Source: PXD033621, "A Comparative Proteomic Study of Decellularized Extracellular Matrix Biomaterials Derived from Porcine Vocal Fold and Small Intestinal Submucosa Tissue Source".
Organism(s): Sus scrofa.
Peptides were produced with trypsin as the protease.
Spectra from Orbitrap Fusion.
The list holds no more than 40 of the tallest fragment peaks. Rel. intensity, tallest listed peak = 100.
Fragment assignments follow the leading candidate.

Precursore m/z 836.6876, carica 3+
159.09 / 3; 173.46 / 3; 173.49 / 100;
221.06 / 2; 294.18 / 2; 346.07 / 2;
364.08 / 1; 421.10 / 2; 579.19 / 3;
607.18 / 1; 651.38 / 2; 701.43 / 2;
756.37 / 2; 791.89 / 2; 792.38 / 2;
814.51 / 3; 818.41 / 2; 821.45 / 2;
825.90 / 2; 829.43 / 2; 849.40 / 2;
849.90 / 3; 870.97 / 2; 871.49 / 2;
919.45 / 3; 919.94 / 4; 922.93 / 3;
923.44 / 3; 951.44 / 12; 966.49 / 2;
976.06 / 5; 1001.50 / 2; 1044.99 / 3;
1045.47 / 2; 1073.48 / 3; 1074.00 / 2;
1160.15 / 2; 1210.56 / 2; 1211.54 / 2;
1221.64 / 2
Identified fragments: 294.18 -> y2 +FK | 829.43 -> y7 | 966.49 -> y8 +H | 1210.56 -> y10 +DE | 756.37 -> y13(2+) +STL | 791.89 -> y14(2+) +A | 849.40 -> y15(2+) +D | 922.93 -> y16(2+) +F | 951.44 -> y17(2+) +G | 364.08 -> b3 +C(cm)SD | 421.10 -> b4 +G | 607.18 -> b5 +W | 919.45 -> y17-CH4SO(2+) | 346.07 -> b3-H2O | 221.06 -> a2 | 579.19 -> a5 | 159.09 -> immonium W | 849.90 -> y15(2+)+i | 919.94 -> y17-CH4SO(2+)+i | 923.44 -> y16(2+)+i
Candidates, best first:
  C(cm)SDGWGFDASTLDEHGAM(ox)LFFK: almost certain, 99%
PTMs: carboxymethylation on C1 and oxidation on M18
Elemental formula: C111H154N26O37S2
Precursor error: +0.0 ppm
Intensity explained: 28%
Bonds covered: 11 of 21
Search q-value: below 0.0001
Protein: Hemopexin (HPX, P50828)
Order taken from the database: C1-D3, S10-L12, D13-E14, G16-F20, F21-K22